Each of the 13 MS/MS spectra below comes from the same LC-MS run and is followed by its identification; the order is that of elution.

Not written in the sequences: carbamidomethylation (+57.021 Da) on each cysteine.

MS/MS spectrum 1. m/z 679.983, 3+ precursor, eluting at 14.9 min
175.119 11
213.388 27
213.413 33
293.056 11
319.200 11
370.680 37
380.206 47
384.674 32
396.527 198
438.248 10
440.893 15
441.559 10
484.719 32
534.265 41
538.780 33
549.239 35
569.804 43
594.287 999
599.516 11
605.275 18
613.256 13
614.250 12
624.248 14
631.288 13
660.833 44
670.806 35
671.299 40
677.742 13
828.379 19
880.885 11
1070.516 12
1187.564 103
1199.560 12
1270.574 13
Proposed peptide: KMQQDHAEELDQEHTAK
P(correct): 90%
Modifications: none; Backbone bonds with an ion: 7 of 16; Measured neutral mass: 2036.927 Da; Residues whose order the peaks leave open: K1-D5, D11-H14, T15-K17
Assignments: 319.200: y3, 384.674: b6²⁺, 438.248: y4-H2O, 484.719: b8²⁺, 549.239: b9²⁺, 631.288: b5, 828.379: y7, 1070.516: y9, 1199.560: y10

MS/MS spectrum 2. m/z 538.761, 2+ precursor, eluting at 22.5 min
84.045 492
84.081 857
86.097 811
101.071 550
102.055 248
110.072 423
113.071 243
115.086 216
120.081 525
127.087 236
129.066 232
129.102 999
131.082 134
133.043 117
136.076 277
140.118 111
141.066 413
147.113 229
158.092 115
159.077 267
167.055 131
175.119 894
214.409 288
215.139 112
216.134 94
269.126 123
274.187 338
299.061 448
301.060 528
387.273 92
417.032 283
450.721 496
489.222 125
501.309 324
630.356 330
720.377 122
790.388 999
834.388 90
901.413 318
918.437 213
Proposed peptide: GTQCENIVR
P(correct): 99%
Modifications: only the fixed ones; Backbone bonds with an ion: 7 of 8; Measured neutral mass: 1075.507 Da; Residues whose order the peaks leave open: G1-T2
Assignments: 84.045: E-H2O immonium, 86.097: L/I immonium, 101.071: Q immonium, 102.055: E immonium, 131.082: a2, 133.043: C(cam) immonium, 141.066: b2-H2O, 158.092: y1-NH3, 159.077: b2, 175.119: y1, 269.126: b3-H2O, 274.187: y2, 387.273: y3, 450.721: y7-H2O²⁺, 501.309: y4, 630.356: y5, 790.388: y6, 901.413: y7-NH3, 918.437: y7

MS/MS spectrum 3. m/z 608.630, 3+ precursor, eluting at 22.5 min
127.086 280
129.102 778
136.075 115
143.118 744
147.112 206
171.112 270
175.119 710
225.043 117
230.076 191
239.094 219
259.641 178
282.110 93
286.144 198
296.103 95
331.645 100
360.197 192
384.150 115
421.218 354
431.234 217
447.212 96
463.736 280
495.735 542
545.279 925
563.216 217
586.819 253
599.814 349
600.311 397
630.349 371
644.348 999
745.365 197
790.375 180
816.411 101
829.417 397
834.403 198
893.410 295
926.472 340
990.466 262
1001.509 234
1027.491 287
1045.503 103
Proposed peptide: HSPVPASSAPPTAQM(+15.99)SSR
P(correct): 90%
Modifications: oxidation on M15; Backbone bonds with an ion: 5 of 17; Measured neutral mass: 1822.868 Da; Residues whose order the peaks leave open: H1-V4, A6-A9, P11-S17
Assignments: 175.119: y1, 259.641: b5²⁺, 421.218: b4, 447.212: y8²⁺, 463.736: y9-CH4SO²⁺, 495.735: y9²⁺, 745.365: b8-H2O, 816.411: b9-H2O, 829.417: y8-CH4SO, 834.403: b9, 893.410: y8, 926.472: y9-CH4SO, 990.466: y9

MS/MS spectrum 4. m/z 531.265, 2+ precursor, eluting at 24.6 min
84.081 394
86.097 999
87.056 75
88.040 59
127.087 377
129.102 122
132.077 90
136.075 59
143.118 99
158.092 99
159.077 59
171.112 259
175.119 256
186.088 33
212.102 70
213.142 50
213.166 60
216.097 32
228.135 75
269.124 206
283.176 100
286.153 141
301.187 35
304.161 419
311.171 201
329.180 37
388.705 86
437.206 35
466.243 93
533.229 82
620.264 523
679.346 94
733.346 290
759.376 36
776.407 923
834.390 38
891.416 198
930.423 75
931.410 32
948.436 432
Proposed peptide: LGGTLSNDER
P(correct): 99%
Modifications: none; Backbone bonds with an ion: 8 of 9; Measured neutral mass: 1060.515 Da; Residues whose order the peaks leave open: N7-D8
Assignments: 86.097: L/I immonium, 87.056: N immonium, 88.040: D immonium, 143.118: a2, 158.092: y1-NH3, 159.077: int. GT, 171.112: b2, 175.119: y1, 216.097: int. GGT, 228.135: b3, 286.153: y2-H2O, 301.187: a4, 304.161: y2, 311.171: b4-H2O, 329.180: b4, 437.206: y8-H2O²⁺, 533.229: y4, 620.264: y5, 733.346: y6, 834.390: y7, 891.416: y8, 930.423: y9-H2O, 931.410: y9-NH3, 948.436: y9

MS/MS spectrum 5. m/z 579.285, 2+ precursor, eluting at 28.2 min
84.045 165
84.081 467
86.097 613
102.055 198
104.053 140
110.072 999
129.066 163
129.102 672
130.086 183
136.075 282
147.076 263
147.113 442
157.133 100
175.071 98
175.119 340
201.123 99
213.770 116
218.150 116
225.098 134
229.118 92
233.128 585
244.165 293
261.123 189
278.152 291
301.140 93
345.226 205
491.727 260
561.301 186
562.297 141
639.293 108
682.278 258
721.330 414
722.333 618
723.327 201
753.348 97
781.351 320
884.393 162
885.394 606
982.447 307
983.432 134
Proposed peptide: HSDVENVVMK
P(correct): 99%
Modifications: none; Backbone bonds with an ion: 5 of 9; Measured neutral mass: 1156.555 Da; Residues whose order the peaks leave open: H1-S2, D3-N6
Assignments: 84.045: E-H2O immonium, 84.081: K-NH3 immonium, 102.055: E immonium, 104.053: M immonium, 110.072: H immonium, 129.102: y1-H2O, 130.086: y1-NH3, 147.113: y1, 225.098: b2, 261.123: y2-NH3, 278.152: y2, 682.278: b6, 753.348: a7, 781.351: b7
Probably co-isolated: SSPYCTDVAR (2+), giving 175.071: b2, 175.119: y1, 345.226: y3, 561.301: y5, 721.330: y6, 884.393: y7

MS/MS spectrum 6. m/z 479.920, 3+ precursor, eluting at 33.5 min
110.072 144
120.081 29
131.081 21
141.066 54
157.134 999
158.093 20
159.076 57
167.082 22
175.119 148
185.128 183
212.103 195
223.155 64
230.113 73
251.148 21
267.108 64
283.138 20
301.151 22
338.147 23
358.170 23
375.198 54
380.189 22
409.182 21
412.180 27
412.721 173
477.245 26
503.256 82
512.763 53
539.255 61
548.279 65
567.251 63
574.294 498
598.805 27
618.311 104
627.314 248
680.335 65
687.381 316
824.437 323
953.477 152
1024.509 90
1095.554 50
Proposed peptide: AIGTAAEHIAQAER
P(correct): 99%
Modifications: none; Backbone bonds with an ion: 11 of 13; Measured neutral mass: 1436.738 Da; Residues whose order the peaks leave open: A1-I2, A12-E13
Assignments: 110.072: H immonium, 131.081: int. GT-CO, 141.066: int. GT-H2O, 157.134: a2, 158.093: y1-NH3, 159.076: int. GT, 175.119: y1, 185.128: b2, 212.103: int. GTA-H2O, 223.155: int. HI-CO, 230.113: int. GTA, 251.148: int. HI, 267.108: int. EH, 301.151: int. GTAA, 338.147: int. AEH, 358.170: y3-NH3, 375.198: y3, 409.182: int. AAEH, 412.721: y7²⁺, 477.245: y8²⁺, 503.256: y4, 512.763: y9²⁺, 548.279: y10²⁺, 574.294: y5, 598.805: y11²⁺, 618.311: y12-H2O²⁺, 627.314: y12²⁺, 687.381: y6, 824.437: y7, 953.477: y8, 1024.509: y9, 1095.554: y10

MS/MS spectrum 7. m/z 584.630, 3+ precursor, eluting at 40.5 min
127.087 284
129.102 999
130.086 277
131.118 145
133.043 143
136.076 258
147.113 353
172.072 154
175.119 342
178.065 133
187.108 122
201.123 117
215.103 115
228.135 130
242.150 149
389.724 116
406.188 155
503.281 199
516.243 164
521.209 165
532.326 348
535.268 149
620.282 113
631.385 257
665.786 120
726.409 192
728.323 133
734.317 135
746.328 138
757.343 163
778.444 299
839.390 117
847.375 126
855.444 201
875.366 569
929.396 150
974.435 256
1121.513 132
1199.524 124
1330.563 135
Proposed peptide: CQDRVSEVFKDQLK
P(correct): 90%
Modifications: only the fixed ones; Backbone bonds with an ion: 6 of 13; Measured neutral mass: 1750.868 Da; Residues whose order the peaks leave open: C1-S6, D11-L13
Assignments: 129.102: y1-H2O, 130.086: y1-NH3, 133.043: a1, 147.113: y1, 389.724: y6²⁺, 503.281: y4, 746.328: b6, 778.444: y6, 847.375: a7, 875.366: b7, 974.435: b8, 1121.513: b9

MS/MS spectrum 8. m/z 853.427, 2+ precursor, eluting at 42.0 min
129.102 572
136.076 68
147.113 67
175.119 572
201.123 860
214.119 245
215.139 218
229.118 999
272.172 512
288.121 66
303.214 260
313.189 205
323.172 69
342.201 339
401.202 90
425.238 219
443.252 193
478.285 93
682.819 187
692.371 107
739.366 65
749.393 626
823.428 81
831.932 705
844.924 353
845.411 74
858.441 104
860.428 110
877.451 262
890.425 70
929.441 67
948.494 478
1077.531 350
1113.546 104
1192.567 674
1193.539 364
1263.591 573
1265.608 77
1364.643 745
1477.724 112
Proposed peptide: DIITADEAQGPYEKR
P(correct): 99%
Modifications: none; Backbone bonds with an ion: 11 of 14; Measured neutral mass: 1704.839 Da; Residues whose order the peaks leave open: D1-I2, P11-E13
Assignments: 136.076: Y immonium, 175.119: y1, 201.123: a2, 215.139: int. IT, 229.118: b2, 288.121: int. TAD, 303.214: y2, 342.201: b3, 401.202: int. ITAD, 425.238: b4-H2O, 443.252: b4, 682.819: y12²⁺, 692.371: y5, 739.366: y13²⁺, 749.393: y6, 860.428: y7-NH3, 877.451: y7, 948.494: y8, 1077.531: y9, 1192.567: y10, 1263.591: y11, 1364.643: y12, 1477.724: y13

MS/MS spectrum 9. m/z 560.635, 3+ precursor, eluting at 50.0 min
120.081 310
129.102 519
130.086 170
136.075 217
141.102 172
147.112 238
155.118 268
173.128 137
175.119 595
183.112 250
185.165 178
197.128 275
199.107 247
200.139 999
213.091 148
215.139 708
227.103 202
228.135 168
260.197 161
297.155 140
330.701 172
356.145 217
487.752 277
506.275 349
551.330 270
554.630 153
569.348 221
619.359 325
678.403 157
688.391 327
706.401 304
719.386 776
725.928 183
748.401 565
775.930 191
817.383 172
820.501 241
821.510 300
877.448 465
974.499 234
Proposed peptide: ELGIRHPEELSLMR
P(correct): 99%
Modifications: none; Backbone bonds with an ion: 8 of 13; Measured neutral mass: 1678.883 Da; Residues whose order the peaks leave open: G3-H6, S11-M13
Assignments: 175.119: y1, 199.107: int. PE-CO, 215.139: a2, 227.103: int. PE, 356.145: int. PEE, 487.752: y8²⁺, 506.275: y4, 551.330: b5-H2O, 554.630: p-H2O³⁺, 619.359: y5, 678.403: a6, 688.391: b6-H2O, 706.401: b6, 719.386: y12²⁺, 748.401: y6, 775.930: y13²⁺, 877.448: y7, 974.499: y8

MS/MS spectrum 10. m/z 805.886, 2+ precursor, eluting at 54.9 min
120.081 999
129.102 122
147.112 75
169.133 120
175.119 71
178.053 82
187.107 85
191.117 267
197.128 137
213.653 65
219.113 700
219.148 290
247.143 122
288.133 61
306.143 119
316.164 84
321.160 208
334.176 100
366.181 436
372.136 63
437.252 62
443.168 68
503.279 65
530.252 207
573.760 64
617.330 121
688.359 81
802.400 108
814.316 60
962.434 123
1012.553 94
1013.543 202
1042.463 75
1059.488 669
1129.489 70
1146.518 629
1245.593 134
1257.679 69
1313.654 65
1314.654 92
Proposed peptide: FAFVSPCNANQEVK
P(correct): 99%
Modifications: only the fixed ones; Backbone bonds with an ion: 10 of 13; Measured neutral mass: 1609.757 Da; Residues whose order the peaks leave open: F1-A2, Q11-V13
Assignments: 120.081: F immonium, 129.102: y1-H2O, 147.112: y1, 187.107: int. VS, 191.117: a2, 219.113: b2, 219.148: int. FV-CO, 247.143: int. FV, 316.164: int. FVS-H2O, 334.176: int. FVS, 366.181: b3, 443.168: int. PCNA, 503.279: y4, 530.252: y9²⁺, 573.760: y10²⁺, 617.330: y5, 688.359: y6, 802.400: y7, 962.434: y8, 1042.463: y9-NH3, 1059.488: y9, 1129.489: y10-NH3, 1146.518: y10, 1245.593: y11

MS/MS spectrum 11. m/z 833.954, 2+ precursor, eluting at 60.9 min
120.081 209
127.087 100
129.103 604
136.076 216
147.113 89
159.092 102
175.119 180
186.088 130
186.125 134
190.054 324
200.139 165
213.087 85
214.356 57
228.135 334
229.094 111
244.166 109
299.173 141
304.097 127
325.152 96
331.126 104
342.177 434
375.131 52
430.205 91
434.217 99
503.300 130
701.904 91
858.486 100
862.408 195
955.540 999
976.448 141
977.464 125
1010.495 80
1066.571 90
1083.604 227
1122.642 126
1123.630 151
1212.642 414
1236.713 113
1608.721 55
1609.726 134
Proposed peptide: INNIEQPPTIIMQR
P(correct): 99%
Modifications: none; Backbone bonds with an ion: 8 of 13; Measured neutral mass: 1665.893 Da; Residues whose order the peaks leave open: I1-N2, P8-I11, M12-Q13
Assignments: 175.119: y1, 200.139: a2, 228.135: b2, 229.094: int. NN, 325.152: b3-NH3, 342.177: b3, 434.217: y3, 858.486: y7, 955.540: y8, 1066.571: y9-NH3, 1083.604: y9, 1212.642: y10

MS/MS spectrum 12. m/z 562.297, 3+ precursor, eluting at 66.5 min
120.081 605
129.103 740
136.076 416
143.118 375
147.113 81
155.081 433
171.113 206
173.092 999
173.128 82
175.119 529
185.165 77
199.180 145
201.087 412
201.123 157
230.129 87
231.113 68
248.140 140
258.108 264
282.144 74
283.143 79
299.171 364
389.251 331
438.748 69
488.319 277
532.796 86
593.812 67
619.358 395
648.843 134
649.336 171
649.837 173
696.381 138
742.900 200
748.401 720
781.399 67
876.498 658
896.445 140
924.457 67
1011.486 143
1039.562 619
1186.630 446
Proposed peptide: AEGLQFYKEMVTIR
P(correct): 99%
Modifications: none; Backbone bonds with an ion: 10 of 13; Measured neutral mass: 1683.869 Da; Residues whose order the peaks leave open: A1-E2, L4-Q5, T12-I13
Assignments: 120.081: F immonium, 136.076: Y immonium, 143.118: int. GL-CO, 171.113: int. GL, 173.092: a2, 173.128: int. VT-CO, 175.119: y1, 201.087: b2, 201.123: int. VT, 258.108: b3, 299.171: int. GLQ, 389.251: y3, 438.748: y7²⁺, 488.319: y4, 593.812: y9²⁺, 619.358: y5, 648.843: y10-H2O²⁺, 649.336: y10-NH3²⁺, 649.837: y10-NH3²⁺ 13C, 742.900: y12²⁺, 748.401: y6, 876.498: y7, 1039.562: y8, 1186.630: y9

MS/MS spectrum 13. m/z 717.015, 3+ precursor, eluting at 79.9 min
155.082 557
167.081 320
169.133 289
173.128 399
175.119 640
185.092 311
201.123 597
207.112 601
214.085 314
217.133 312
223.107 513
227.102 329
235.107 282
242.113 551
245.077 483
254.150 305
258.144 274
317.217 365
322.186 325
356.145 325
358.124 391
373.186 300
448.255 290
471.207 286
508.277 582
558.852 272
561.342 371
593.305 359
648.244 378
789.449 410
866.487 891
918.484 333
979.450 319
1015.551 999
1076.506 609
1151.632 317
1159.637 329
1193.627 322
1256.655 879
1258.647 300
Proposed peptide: EMSFNGVQPGSPEEVLMGLK
P(correct): 90%
Modifications: none; Backbone bonds with an ion: 7 of 19; Measured neutral mass: 2148.023 Da; Residues whose order the peaks leave open: E1-Q8, P9-S11, E14-V15, G18-K20
Assignments: 242.113: int. PGS, 317.217: y3, 356.145: int. PEE, 448.255: y4, 508.277: y9²⁺, 561.342: y5, 648.244: b6-H2O, 789.449: y7, 918.484: y8, 1015.551: y9, 1256.655: y12

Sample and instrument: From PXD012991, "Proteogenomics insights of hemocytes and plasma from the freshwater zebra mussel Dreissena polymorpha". The origin of the sample is Dreissena polymorpha. Proteins were cut into peptides with trypsin. Data acquired on Q Exactive.